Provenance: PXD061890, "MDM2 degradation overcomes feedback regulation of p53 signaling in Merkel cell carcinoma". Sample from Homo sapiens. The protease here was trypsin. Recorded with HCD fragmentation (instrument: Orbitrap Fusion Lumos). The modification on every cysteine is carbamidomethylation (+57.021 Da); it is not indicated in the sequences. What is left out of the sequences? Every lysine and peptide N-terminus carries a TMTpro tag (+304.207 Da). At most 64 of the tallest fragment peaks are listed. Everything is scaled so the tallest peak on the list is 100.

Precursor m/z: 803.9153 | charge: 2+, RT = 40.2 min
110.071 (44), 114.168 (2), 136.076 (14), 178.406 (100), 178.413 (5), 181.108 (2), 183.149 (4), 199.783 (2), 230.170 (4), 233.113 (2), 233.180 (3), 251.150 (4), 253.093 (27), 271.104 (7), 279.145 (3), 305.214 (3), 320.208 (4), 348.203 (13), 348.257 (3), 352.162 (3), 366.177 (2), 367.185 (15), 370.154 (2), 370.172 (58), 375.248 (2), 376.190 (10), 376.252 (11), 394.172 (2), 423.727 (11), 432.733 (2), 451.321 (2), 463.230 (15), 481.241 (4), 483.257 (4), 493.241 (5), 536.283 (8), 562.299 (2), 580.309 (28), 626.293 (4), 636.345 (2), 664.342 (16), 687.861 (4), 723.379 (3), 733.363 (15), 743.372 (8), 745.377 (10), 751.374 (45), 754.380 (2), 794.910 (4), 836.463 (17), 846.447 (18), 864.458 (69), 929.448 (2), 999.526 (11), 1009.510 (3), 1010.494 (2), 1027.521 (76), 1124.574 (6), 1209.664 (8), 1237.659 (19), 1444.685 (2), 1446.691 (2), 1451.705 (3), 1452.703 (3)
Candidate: ACQSIYPLHDV, confident
Mods: only the fixed ones
Calculated mass: 1605.8146 Da
Precursor mass error: +0.9 ppm
Matched intensity: 73%
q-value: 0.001
Protein: Small ribosomal subunit protein eS1 (RPS3A, P61247)
Protein's organism: Homo sapiens
Termini: one end was not made by the enzyme
Labelled peaks:
y2	233.113
y3	370.172
y4	483.257
y5	580.309
y6	743.372
b1	376.252
b2	536.283
b3	664.342
b4	751.374
b5	864.458
b6	1027.521
b7	1124.574
b8	1237.659
b9^2+	687.861
b10^2+	745.377
y3-H2O	352.162
y5-H2O	562.299
b4-H2O	733.363
b5-H2O	846.447
b6-H2O	1009.510
b6-NH3	1010.494
a1	348.257
a3	636.345
a4	723.379
a5	836.463
a6	999.526
a8	1209.664
p-H2O^2+	794.910
internal LH	251.150
internal HD	253.093
internal PLH	348.203
internal LHD	366.177
internal PLHD	463.230
immonium H	110.071
immonium Y	136.076
cleaved tag	305.214